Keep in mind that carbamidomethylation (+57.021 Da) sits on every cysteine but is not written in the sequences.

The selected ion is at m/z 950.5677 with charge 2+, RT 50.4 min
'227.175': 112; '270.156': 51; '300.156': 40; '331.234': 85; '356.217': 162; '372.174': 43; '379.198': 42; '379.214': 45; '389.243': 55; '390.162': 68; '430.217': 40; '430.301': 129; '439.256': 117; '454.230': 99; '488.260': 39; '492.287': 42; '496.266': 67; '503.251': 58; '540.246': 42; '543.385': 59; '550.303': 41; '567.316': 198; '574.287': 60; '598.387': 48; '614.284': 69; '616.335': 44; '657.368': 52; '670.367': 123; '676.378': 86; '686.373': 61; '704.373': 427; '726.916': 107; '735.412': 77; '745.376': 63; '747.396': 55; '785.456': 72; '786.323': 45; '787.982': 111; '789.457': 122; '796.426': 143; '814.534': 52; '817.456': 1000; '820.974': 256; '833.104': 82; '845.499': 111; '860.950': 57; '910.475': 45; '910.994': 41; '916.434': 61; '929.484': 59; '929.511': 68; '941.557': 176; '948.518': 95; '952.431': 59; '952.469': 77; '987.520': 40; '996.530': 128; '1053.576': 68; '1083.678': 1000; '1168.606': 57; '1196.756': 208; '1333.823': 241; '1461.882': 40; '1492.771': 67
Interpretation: IPDIQHLPATVATIVALK (99%)
Modified residues: none; Monoisotopic mass: 1899.1193 Da; Precursor mass error: +0.8 ppm; Bonds covered: 11 of 17; Order not fixed by the main ion series: I1-P2, P8-T10, V11-T13, L17-K18
Marked peaks:
331.234: y3
430.301: y4
439.256: b4
454.230: internal-PDIQ
543.385: y5
567.316: b5
670.367: b13-H2O²⁺
676.378: a6
704.373: b6
726.916: b14-H2O²⁺
785.456: b15²⁺
787.982: y15²⁺
789.457: a7
814.534: y8
817.456: b7
820.974: b16²⁺
845.499: y16²⁺
941.557: prec-H2O²⁺
1083.678: y11
1196.756: y12
1333.823: y13
1461.882: y14

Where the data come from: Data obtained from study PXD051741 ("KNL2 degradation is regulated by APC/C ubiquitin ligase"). The biological source of the sample is Arabidopsis thaliana. Protein cleavage by trypsin. Run on maXis.